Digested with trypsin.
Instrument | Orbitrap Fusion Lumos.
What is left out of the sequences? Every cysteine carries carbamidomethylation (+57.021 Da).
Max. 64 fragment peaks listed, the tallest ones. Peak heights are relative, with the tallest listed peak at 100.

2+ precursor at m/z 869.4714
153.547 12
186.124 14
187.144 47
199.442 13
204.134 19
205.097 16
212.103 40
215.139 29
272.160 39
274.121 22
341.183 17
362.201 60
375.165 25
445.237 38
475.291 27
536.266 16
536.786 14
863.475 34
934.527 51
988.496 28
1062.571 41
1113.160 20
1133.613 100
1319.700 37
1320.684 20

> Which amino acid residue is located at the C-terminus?
It is lysine (K).

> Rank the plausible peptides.
TLGFSVAQATSSLISAGK (confidence 0.99)

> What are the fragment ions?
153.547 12 none
186.124 14 y2-H2O
187.144 47 a2
199.442 13 none
204.134 19 y2
205.097 16 int GF
212.103 40 none
215.139 29 b2
272.160 39 b3
274.121 22 none
341.183 17 none
362.201 60 y4
375.165 25 none
445.237 38 none
475.291 27 y5
536.266 16 none
536.786 14 none
863.475 34 y9
934.527 51 y10
988.496 28 none
1062.571 41 y11
1113.160 20 none
1133.613 100 y12
1319.700 37 y14
1320.684 20 none

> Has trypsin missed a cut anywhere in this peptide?
Zero missed sites.

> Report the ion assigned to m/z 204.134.
m/z 204.134 = y2; the last 2 residues (GK), charge 1+.

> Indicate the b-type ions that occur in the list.
b2 and b3.